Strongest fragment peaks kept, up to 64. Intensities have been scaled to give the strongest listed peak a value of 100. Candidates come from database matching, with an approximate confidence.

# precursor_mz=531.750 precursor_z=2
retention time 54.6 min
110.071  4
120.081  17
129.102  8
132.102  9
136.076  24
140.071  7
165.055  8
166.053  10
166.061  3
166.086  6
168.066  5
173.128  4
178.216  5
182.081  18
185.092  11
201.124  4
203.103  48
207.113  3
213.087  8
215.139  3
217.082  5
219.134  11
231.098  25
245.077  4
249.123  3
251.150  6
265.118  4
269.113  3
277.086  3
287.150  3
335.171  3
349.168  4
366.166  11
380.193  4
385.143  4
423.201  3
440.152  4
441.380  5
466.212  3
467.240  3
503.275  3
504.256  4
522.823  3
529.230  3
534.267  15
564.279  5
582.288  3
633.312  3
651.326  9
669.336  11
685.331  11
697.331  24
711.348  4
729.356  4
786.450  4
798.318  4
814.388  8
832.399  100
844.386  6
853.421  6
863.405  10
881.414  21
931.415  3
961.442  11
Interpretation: TEFRYPSY [confident]
Mods: none
Matched intensity: 67%
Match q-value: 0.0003
Protein: Urocanate hydratase (UROC1, Q96N76)
Species: Homo sapiens
Order not shown by the fragments: none
Matched peaks:
110.071  4 "n/a"
120.081  17 "immonium F"
129.102  8 "n/a"
132.102  9 "n/a"
136.076  24 "immonium Y"
140.071  7 "n/a"
165.055  8 "n/a"
166.053  10 "n/a"
166.061  3 "n/a"
166.086  6 "n/a"
168.066  5 "n/a"
173.128  4 "n/a"
178.216  5 "n/a"
182.081  18 "y1"
185.092  11 "internal PS"
201.124  4 "n/a"
203.103  48 "a2"
207.113  3 "n/a"
213.087  8 "b2-H2O"
215.139  3 "n/a"
217.082  5 "n/a"
219.134  11 "n/a"
231.098  25 "b2"
245.077  4 "n/a"
249.123  3 "n/a"
251.150  6 "n/a"
265.118  4 "n/a"
269.113  3 "y2"
277.086  3 "n/a"
287.150  3 "n/a"
335.171  3 "n/a"
349.168  4 "b5^2"
366.166  11 "y3"
380.193  4 "n/a"
385.143  4 "n/a"
423.201  3 "n/a"
440.152  4 "n/a"
441.380  5 "n/a"
466.212  3 "n/a"
467.240  3 "internal FRY"
503.275  3 "n/a"
504.256  4 "internal RYPS"
522.823  3 "n/a"
529.230  3 "y4"
534.267  15 "b4"
564.279  5 "n/a"
582.288  3 "n/a"
633.312  3 "n/a"
651.326  9 "n/a"
669.336  11 "a5"
685.331  11 "y5"
697.331  24 "b5"
711.348  4 "n/a"
729.356  4 "n/a"
786.450  4 "n/a"
798.318  4 "n/a"
814.388  8 "y6-H2O"
832.399  100 "y6"
844.386  6 "n/a"
853.421  6 "a7"
863.405  10 "b7-H2O"
881.414  21 "b7"
931.415  3 "n/a"
961.442  11 "y7"

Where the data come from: The origin of the sample is Homo sapiens. Experimental condition: extract: HLA-I bound peptides (immunoprecipitation). Digestion: none; peptides measured without protease treatment. The mass spectrometer used was Orbitrap Fusion Lumos, with HCD as the fragmentation method.